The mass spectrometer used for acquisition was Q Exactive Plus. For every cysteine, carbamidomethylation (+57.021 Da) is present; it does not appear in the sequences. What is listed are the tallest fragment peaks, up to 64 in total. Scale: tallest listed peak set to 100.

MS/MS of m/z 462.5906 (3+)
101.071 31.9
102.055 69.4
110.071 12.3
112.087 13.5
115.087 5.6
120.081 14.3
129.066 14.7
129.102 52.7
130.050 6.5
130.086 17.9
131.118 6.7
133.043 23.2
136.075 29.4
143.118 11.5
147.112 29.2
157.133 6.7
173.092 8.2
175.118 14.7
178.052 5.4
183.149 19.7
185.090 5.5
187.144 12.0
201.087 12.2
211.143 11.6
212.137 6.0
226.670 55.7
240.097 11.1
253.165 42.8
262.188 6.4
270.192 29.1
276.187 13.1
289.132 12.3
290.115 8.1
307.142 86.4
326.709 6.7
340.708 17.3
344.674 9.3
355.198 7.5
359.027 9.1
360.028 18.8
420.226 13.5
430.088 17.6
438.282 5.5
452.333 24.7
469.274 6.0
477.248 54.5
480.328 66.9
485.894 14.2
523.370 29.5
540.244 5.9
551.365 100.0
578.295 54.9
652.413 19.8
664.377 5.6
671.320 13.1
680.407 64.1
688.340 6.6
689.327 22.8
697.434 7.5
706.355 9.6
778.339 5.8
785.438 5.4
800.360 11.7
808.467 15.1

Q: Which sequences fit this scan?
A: IRPIAEQTGICK [very strong, 99%]

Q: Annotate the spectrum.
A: y1+ 147.112; y2+ 307.142; y3+ 420.226; y4+ 477.248; y5+ 578.295; y6+ 706.355; b2+ 270.192; b4+ 480.328; b5+ 551.365; b5++ 276.187; b6+ 680.407; b6++ 340.708; b7+ 808.467; y1-H2O+ 129.102; y1-NH3+ 130.086; y2-H2O+ 289.132; y2-NH3+ 290.115; y6-H2O+ 688.340; y6-NH3+ 689.327; y6-H2O++ 344.674; b2-NH3+ 253.165; b3-H2O++ 175.118; a4+ 452.333; a5+ 523.370; a6+ 652.413; internal AE-CO 173.092; internal PI-CO 183.149; internal AE 201.087; internal PI 211.143; internal RPIA 438.282; imm. Q 101.071; imm. E 102.055; imm. R-NH3 112.087; imm. C(cam) 133.043

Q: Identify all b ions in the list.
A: b2, b4, b5, b6 and b7.